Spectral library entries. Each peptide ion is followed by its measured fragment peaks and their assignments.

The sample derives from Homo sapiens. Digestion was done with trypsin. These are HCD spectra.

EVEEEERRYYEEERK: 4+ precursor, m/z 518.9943
102.055  19% a1
112.076  10%
129.066  6%
129.102  10% y1-H2O
130.050  8%
130.086  7% y1-NH3
136.076  11% immonium Y
138.091  5%
147.076  11%
147.113  8% y1
149.045  8%
167.055  18%
183.113  84%
201.123  23% a2
207.626  5% y3-H2O(2+)
211.107  11% b2-H2O
223.063  5%
229.117  5% b2
239.095  8%
258.145  4%
268.129  14%
276.155  4%
281.050  7%
299.061  100%
344.976  11%
359.028  11%
409.189  7%
415.036  22%
432.257  4% y3
443.561  7% y9(3+)
443.891  7%
457.463  6%
457.712  6%
486.576  10% y10(3+)
486.903  6%
509.990  6%
510.241  6%
514.490  29% p-H2O(4+)
514.741  26% p-NH3(4+)
523.908  7%
529.590  12% y11(3+)
529.915  21%
560.918  7%
566.599  9%
566.923  26%
572.604  34% y12(3+)
572.928  51%
589.319  4%
603.612  11%
603.943  16%
609.614  40%
609.948  50%
615.618  90% y13(3+)
622.624  9%
642.962  5%
643.287  7%
648.639  7% y14(3+)
662.316  4%
663.331  4%
736.318  5%
752.383  15%
776.313  5%
810.360  9%
817.372  15%
Confidence in the match: near certain, 99%

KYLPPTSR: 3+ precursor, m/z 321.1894
129.103  21%
136.077  23% immonium Y
158.094  6% y1-NH3
175.106  5%
175.120  28% y1
180.728  3%
181.134  9%
197.166  25%
230.012  23%
230.629  5% y4(2+)
247.145  4%
249.162  10%
262.152  24% y2
270.151  53% y5-H2O(2+)
273.247  4%
275.139  10% b2-NH3
286.744  5%
292.169  5% b2
309.509  9%
363.201  44% y3
373.185  29%
377.255  7% a3
387.240  38% b3-H2O
388.229  21% b3-NH3
388.673  4%
405.252  61% b3
442.244  100% y4-H2O
460.254  44% y4
484.295  10% b4-H2O
495.269  6%
502.304  11% b4
529.703  5%
539.295  22% y5-H2O
669.331  6%
693.419  5%
Confidence in the match: near certain, 99%